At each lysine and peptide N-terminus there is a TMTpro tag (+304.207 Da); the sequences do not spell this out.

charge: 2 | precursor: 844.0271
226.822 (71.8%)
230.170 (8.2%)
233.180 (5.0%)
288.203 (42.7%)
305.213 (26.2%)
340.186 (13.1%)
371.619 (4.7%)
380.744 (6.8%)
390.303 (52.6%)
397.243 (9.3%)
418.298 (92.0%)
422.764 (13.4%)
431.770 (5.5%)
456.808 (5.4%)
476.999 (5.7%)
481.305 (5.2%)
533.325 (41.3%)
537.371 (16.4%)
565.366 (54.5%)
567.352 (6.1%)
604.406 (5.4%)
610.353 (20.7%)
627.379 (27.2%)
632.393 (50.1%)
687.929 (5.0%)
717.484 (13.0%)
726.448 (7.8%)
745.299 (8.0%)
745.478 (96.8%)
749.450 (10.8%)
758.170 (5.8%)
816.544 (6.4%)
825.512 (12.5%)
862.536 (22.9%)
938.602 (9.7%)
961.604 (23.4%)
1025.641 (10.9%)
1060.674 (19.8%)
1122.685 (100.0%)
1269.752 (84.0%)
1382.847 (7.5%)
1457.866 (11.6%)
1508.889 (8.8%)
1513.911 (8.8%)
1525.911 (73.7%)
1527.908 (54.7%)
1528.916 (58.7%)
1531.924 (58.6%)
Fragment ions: 288.20 = y2+ | 627.38 = y5+ | 726.45 = y6+ | 825.51 = y7+ | 938.60 = y8+ | 1025.64 = y9+ | 1122.69 = y10+ | 1269.75 = y11+ | 418.30 = b1+ | 565.37 = b2+ | 749.45 = b4+ | 862.54 = b5+ | 961.60 = b6+ | 1060.67 = b7+ | 610.35 = y5-NH3+ | 390.30 = a1+ | 537.37 = a2+ | 340.19 = int. PLE | 397.24 = int. PSLV | 305.21 = whole tag
Assignment: IFPSLVVPLEIR (99%)
Modifications: only the fixed ones | Calculated mass: 1686.0405 Da | Intensity explained: 50% | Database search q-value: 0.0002 | Protein: Phosphoenolpyruvate carboxylase (ppc, Q6MQ73) | Protein positions: 367-378 | Species: Bdellovibrio bacteriovorus | Order taken from the database: P8-E10, I11-R12

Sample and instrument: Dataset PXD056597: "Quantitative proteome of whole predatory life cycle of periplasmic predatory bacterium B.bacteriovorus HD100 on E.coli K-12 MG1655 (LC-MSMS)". The sample was obtained from Bdellovibrio bacteriovorus HD100. Sample details: strain: HD100 and K-12 MG1655; material: cell pellet; genotype: wild type; medium: Ca/HEPES buffer. Proteins were digested with trypsin. MS used: Orbitrap Fusion Lumos.